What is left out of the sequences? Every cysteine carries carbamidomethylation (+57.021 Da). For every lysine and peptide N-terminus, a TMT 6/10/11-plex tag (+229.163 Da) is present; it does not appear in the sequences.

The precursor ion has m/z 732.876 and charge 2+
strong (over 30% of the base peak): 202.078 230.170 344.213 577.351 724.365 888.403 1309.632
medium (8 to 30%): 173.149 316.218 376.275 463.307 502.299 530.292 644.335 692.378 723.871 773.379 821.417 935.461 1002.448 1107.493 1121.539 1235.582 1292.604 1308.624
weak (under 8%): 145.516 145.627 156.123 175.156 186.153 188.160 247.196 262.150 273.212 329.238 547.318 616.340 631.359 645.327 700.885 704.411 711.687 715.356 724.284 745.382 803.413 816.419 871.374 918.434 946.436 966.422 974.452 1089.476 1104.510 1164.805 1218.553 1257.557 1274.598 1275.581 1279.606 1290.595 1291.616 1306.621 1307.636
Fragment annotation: 230.170 [tag ion], 316.218 [a1], 344.213 [b1], 376.275 [y1], 463.307 [y2], 502.299 [a2], 530.292 [b2], 577.351 [y3], 616.340 [a3], 644.335 [b3], 692.378 [y4], 723.871 [p-H2O++], 724.365 [p-NH3++], 745.382 [a4], 773.379 [b4], 803.413 [y5-H2O], 821.417 [y5], 871.374 [b5-NH3], 888.403 [b5], 918.434 [y6-NH3], 935.461 [y6], 974.452 [a6], 1002.448 [b6], 1089.476 [b7], 1104.510 [y7-NH3], 1121.539 [y7]
Assignment: NWNEDNSK
P(correct): 99%
Modifications: only the fixed ones
Molecular formula: C57[13C]8H99N15[15N]2O21
Calculated mass: 1463.7411 Da
Bond coverage: 7 of 7
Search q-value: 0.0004
Protein: S9 family peptidase (EU348_11230, A0A411DMX8)
Precursor neutral mass: 1463.737 Da

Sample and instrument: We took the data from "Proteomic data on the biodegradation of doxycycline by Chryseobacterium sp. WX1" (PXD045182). Derived from Chryseobacterium sp. P567. The sample: strain: WX1; material: cells; time: 24 h; medium: doxycycline degradation medium. The sample was digested using trypsin. MS/MS on Orbitrap Exploris 480, fragmentation by HCD.